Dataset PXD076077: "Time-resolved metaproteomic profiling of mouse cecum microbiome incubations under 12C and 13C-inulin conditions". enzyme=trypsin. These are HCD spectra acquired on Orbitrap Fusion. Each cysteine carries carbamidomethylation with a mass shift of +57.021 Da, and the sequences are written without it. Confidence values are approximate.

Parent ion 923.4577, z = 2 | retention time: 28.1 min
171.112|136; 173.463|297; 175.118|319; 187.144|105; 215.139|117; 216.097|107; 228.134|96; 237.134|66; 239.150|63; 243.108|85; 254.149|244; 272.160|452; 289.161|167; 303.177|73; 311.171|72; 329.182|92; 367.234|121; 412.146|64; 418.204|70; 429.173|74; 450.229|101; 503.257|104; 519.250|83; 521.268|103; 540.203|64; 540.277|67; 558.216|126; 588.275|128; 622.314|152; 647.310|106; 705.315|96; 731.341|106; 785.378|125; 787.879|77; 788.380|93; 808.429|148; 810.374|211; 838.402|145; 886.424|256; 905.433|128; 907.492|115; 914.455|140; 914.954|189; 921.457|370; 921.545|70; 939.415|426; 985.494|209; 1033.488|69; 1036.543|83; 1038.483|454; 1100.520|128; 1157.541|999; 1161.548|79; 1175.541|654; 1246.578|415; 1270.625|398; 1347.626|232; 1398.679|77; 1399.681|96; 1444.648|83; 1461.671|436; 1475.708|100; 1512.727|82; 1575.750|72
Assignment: GITINTAHVEYQTENR [confident, 99%]
Molecular formula: C78H124N24O28 | Theoretical neutral mass: 1844.9017 Da | Precursor mass error: -0.5 ppm | Bonds covered: 14 of 15 | Precursor neutral mass: 1844.901 Da
Assigned peaks:
b2 171.112
y1 175.118
IT-CO internal 187.144
IT internal 215.139
NT internal 216.097
IN internal 228.134
HV internal 237.134
b3-H2O 254.149
b3 272.160
y2 289.161
TIN-H2O internal 311.171
TIN internal 329.182
b4-H2O 367.234
y3 418.204
y4 519.250
y9^2 588.275
y5 647.310
y12^2 731.341
y13^2 787.879
y13^2 isotope 788.380
b8 808.429
y6 810.374
y14^2 838.402
y15-NH3^2 886.424
b9 907.492
p-H2O^2 914.455
p-H2O^2 isotope 914.954
y7 939.415
b10 1036.543
y8 1038.483
y9-H2O 1157.541
y9 1175.541
y10 1246.578
y11 1347.626
y12-NH3 1444.648
y12 1461.671